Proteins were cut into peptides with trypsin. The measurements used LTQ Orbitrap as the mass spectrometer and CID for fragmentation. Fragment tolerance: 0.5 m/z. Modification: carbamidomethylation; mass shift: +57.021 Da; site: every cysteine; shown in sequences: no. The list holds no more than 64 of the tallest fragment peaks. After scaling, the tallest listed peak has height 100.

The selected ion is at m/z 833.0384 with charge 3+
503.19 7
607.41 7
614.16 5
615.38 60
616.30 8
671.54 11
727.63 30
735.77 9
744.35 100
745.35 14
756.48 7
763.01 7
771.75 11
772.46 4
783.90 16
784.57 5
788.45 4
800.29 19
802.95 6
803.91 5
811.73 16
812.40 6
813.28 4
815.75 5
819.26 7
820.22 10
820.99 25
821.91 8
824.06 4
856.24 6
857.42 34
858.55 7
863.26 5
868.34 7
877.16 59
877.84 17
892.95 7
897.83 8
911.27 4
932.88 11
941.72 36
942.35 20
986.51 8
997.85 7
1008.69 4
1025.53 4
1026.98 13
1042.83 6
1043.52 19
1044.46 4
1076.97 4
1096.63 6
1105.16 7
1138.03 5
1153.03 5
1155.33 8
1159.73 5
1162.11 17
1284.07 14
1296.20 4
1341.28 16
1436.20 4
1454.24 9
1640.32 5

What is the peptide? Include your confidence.
GSAEGTS(ph)DLEQEGLGEIEPTEIR
Probability correct: 0.90
Next best: GS(ph)AEGTSDLEQEGLGEIEPTEIR 0.05
The site of the modification is ambiguous.

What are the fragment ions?
503.19 → b6
607.41 → y11²⁺
615.38 → y5
616.30 → y5 isotope
671.54 → b13²⁺ or y12²⁺
727.63 → b14²⁺
735.77 → y13²⁺
744.35 → y6
745.35 → y6 isotope
756.48 → b15²⁺
771.75 → b16-H3PO4²⁺
811.73 → b16-H2O²⁺
820.99 → b16²⁺
857.42 → y7
858.55 → y7 isotope
868.34 → b17-H2O²⁺
877.16 → b17²⁺
892.95 → b18-H3PO4²⁺
932.88 → b18-H2O²⁺
941.72 → b18²⁺
986.51 → y8
997.85 → y17²⁺
1025.53 → y9-H2O
1043.52 → y9
1044.46 → y9 isotope
1076.97 → y19²⁺
1153.03 → b22-H2O²⁺
1155.33 → b11
1162.11 → b22²⁺
1341.28 → b13
1454.24 → b14

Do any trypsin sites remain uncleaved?
Missed cleavages: none.

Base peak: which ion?
m/z 744.35 corresponds to y6, i.e. the last 6 residues (EPTEIR), charge 1+.

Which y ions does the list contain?
y5, y6, y7, y8, y9, y11, y13, y17 and y19.